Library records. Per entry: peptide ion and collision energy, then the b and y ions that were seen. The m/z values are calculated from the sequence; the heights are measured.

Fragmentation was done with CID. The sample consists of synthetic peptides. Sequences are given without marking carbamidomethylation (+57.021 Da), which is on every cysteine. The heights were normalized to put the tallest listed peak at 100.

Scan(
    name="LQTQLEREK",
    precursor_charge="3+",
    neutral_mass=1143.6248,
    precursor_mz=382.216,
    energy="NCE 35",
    msms={452.2484: (100, "y7++"), 516.2776: (20, "y8++"), 242.1499: (12, "b2+"), 343.1976: (6, "b3+"), 499.7669: (6, "b8++"), 147.1128: (2, "y1+"), 337.6952: (2, "y5++"), 401.7245: (2, "y6++"), 432.2565: (2, "y3+"), 674.3832: (2, "y5+"), 471.2562: (1, "b4+"), 561.2991: (1, "y4+")}
)

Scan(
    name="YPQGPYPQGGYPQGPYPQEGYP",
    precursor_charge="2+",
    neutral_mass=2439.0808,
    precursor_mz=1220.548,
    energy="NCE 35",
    msms={1305.5898: (100, "b12+"), 1135.5055: (95, "y10+"), 706.3195: (33, "b6+"), 1734.7759: (27, "y16+"), 1208.5371: (15, "b11+"), 1232.5582: (15, "y11+"), 1007.4469: (10, "y9+"), 1847.8387: (10, "b17+"), 593.2566: (5, "y5+"), 853.3727: (5, "y7+"), 1433.6484: (5, "b13+"), 1637.7230: (5, "y15+"), 1750.7860: (5, "b16+"), 543.2562: (2, "b5+"), 690.3093: (2, "y6+"), 803.3723: (2, "b7+")}
)

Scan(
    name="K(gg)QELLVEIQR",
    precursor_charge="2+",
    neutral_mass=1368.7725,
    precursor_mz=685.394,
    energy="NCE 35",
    msms={999.5833: (100, "y8+"), 545.3042: (98, "y4+"), 644.3726: (83, "y5+"), 757.4567: (59, "y6+"), 825.4828: (58, "b6+"), 870.5407: (49, "y7+"), 726.4145: (40, "b5+"), 416.2616: (32, "y3+"), 613.3304: (32, "b4+"), 371.2037: (25, "b2+"), 500.2463: (25, "b3+"), 954.5255: (24, "b7+"), 303.1775: (15, "y2+"), 1067.6095: (15, "b8+"), 1195.6681: (9, "b9+"), 1127.6418: (8, "y9+"), 564.3246: (6, "y9++"), 598.3377: (4, "b9++"), 413.2451: (2, "b6++"), 477.7664: (1, "b7++")}
)

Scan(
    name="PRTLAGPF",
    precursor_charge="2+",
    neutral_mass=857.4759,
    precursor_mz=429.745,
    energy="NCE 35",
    msms={596.3515: (100, "b6+"), 539.3300: (89, "b5+"), 263.1390: (81, "y2+"), 320.1605: (62, "y3+"), 347.2057: (59, "b7++"), 468.2929: (31, "b4+"), 391.1976: (18, "y4+"), 254.1611: (11, "b2+"), 605.3293: (9, "y6+"), 298.6794: (4, "b6++"), 355.2088: (4, "b3+"), 504.2816: (2, "y5+"), 761.4304: (2, "y7+"), 166.0863: (1, "y1+")}
)

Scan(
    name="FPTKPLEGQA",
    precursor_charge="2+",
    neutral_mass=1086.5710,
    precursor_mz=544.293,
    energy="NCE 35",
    msms={470.7585: (100, "y9++"), 499.7689: (98, "b9++"), 843.4570: (51, "y8+"), 813.4505: (25, "b7+"), 245.1284: (21, "b2+"), 614.3144: (21, "y6+"), 742.4094: (19, "y7+"), 870.4720: (17, "b8+"), 474.2711: (15, "b4+"), 435.7396: (14, "b8++"), 275.1350: (9, "y3+"), 404.1776: (9, "y4+"), 684.4079: (9, "b6+"), 422.2322: (6, "y8++"), 517.2617: (5, "y5+"), 218.1135: (4, "y2+"), 346.1761: (4, "b3+"), 940.5098: (3, "y9+"), 286.1656: (2, "b5++"), 371.7083: (2, "y7++"), 407.2289: (1, "b7++"), 998.5306: (1, "b9+")}
)

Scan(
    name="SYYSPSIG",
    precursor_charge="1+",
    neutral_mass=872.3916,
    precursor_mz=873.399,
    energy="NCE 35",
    msms={798.3668: (100, "b7+"), 373.2082: (62, "y4+"), 460.2402: (17, "y5+"), 623.3035: (11, "y6+"), 501.1980: (8, "b4+"), 685.2828: (8, "b6+"), 598.2507: (4, "b5+")}
)

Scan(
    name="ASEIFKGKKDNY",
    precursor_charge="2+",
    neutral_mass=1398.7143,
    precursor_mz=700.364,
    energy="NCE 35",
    msms={724.3624: (100, "y6+"), 609.8275: (64, "b11++"), 999.5258: (58, "y8+"), 852.4574: (57, "y7+"), 539.2460: (42, "y4+"), 556.8086: (39, "y9++"), 621.3299: (34, "y10++"), 548.2715: (31, "b5+"), 1104.6047: (31, "b10+"), 861.4828: (27, "b8+"), 664.8459: (25, "y11++"), 552.8060: (24, "b10++"), 288.1190: (22, "b3+"), 989.5778: (22, "b9+"), 401.2031: (21, "b4+"), 296.1241: (13, "y2+"), 500.2665: (13, "y8++"), 667.3409: (12, "y5+"), 1112.6099: (12, "y9+"), 495.2926: (10, "b9++"), 733.3879: (10, "b7+"), 676.3665: (9, "b6+"), 411.1510: (6, "y3+"), 426.7323: (4, "y7++"), 367.1976: (3, "b7++"), 431.2451: (1, "b8++"), 1241.6525: (1, "y10+")}
)

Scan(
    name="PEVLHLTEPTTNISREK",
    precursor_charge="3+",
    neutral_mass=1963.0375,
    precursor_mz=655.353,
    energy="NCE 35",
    msms={869.4783: (100, "y15++"), 763.4021: (99, "y13++"), 819.9441: (97, "y14++"), 523.2855: (73, "y9++"), 919.4883: (55, "b8+"), 694.8726: (53, "y12++"), 638.3306: (45, "y11++"), 576.3140: (29, "b5+"), 326.1711: (27, "b3+"), 519.2885: (27, "y4+"), 689.3981: (26, "b6+"), 746.4155: (26, "y6+"), 227.1026: (23, "b2+"), 632.3726: (22, "y5+"), 933.9996: (21, "y16++"), 1045.5636: (17, "y9+"), 508.7742: (15, "b9++"), 847.4632: (14, "y7+"), 460.2478: (12, "b8++"), 909.4733: (12, "b16++"), 559.2980: (11, "b10++"), 609.8219: (11, "b11++"), 439.2551: (10, "b4+"), 790.4457: (9, "b7+"), 373.7114: (8, "y6++"), 424.2352: (8, "y7++"), 587.8068: (7, "y10++"), 948.5109: (6, "y8+"), 1117.5887: (6, "b10+"), 345.2027: (5, "b6++"), 395.7265: (5, "b7++"), 723.3854: (5, "b13++"), 316.6899: (4, "y5++"), 666.8433: (4, "b12++"), 844.9520: (4, "b15++"), 1275.6539: (4, "y11+"), 432.2565: (3, "y3+"), 276.1554: (2, "y2+"), 474.7591: (2, "y8++"), 1016.5411: (2, "b9+"), 1218.6365: (1, "b11+")}
)

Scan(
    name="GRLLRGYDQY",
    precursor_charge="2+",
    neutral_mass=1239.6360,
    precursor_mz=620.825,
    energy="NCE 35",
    msms={466.2591: (100, "b8++"), 530.2883: (5, "b9++"), 457.7220: (3, "y7++"), 914.4366: (3, "y7+"), 298.7032: (2, "b5++"), 408.7456: (2, "b7++"), 440.2980: (2, "b4+"), 1027.5208: (2, "y8+"), 588.2300: (1, "y4+"), 596.3991: (1, "b5+")}
)